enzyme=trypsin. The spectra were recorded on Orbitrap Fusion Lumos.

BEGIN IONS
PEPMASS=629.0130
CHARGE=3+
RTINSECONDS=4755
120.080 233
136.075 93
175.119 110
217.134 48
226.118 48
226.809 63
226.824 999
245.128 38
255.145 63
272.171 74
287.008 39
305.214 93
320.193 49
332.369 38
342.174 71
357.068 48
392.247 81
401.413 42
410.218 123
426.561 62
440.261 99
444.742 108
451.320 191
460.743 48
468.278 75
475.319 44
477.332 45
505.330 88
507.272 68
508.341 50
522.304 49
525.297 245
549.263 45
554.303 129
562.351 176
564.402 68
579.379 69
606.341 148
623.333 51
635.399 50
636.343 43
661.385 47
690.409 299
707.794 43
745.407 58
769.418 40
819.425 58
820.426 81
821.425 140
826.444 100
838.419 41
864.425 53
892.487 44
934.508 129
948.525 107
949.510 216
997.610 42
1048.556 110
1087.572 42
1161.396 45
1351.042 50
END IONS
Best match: [+304.2071]-SLGQFNLD[-18.0106]GINPAPR - 0.85
Modified residues: a TMTpro tag on the N-terminus and dehydration on D8
Calculated monoisotopic mass: 1884.0178 Da
Explained intensity: 32%
Backbone bonds with an ion: 11 of 14
Assigned peaks: 120.080 Imm-F | 175.119 y1 | 255.145 y2-NH3 | 272.171 y2 | 305.214 whole tag | 392.247 b1 | 440.261 y4 | 477.332 a2 | 505.330 b2 | 554.303 y5 | 562.351 b3 | 623.333 precursor-NH3^3+ | 690.409 b4 | 821.425 y8 | 934.508 y9 | 1048.556 y10